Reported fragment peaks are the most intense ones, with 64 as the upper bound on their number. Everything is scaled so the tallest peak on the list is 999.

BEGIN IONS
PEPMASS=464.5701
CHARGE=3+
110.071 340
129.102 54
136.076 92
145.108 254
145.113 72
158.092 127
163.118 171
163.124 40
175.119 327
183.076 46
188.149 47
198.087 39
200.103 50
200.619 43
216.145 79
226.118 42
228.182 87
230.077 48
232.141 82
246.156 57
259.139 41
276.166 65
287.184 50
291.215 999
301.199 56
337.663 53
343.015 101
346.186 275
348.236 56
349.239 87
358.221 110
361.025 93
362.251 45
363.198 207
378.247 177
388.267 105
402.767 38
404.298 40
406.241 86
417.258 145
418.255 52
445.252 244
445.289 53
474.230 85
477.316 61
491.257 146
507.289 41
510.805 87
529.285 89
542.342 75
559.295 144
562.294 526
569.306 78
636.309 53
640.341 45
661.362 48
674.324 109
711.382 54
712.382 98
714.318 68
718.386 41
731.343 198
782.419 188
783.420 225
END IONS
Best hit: (+144.10)-SNVNDGVAQSTR (99%)
Formula: C52[13C]3H94N19[15N]O22
Calculated mass: 1390.6923 Da
Mass error: -2.7 ppm
Species: Mus musculus
Stretches of unproven order: none
Fragment assignments: tag ion at 145.11 | y1-NH3 at 158.09 | y1 at 175.12 | b1 at 232.14 | y2-NH3 at 259.14 | y2 at 276.17 | b2 at 346.19 | y3 at 363.20 | a3 at 417.26 | b3 at 445.25 | y9^2+ at 474.23 | y4 at 491.26 | b4 at 559.30 | y5 at 562.29 | y6 at 661.36 | b5 at 674.32 | b6-NH3 at 714.32 | y7 at 718.39 | b6 at 731.34

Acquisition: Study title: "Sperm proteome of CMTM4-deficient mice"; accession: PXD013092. In terms of species, the sample is from Mus musculus. Conditions of this sample: material: sperm; itraq mix: Cmtm4 knockout and wild type. Digest: trypsin. Spectrometer: Q Exactive.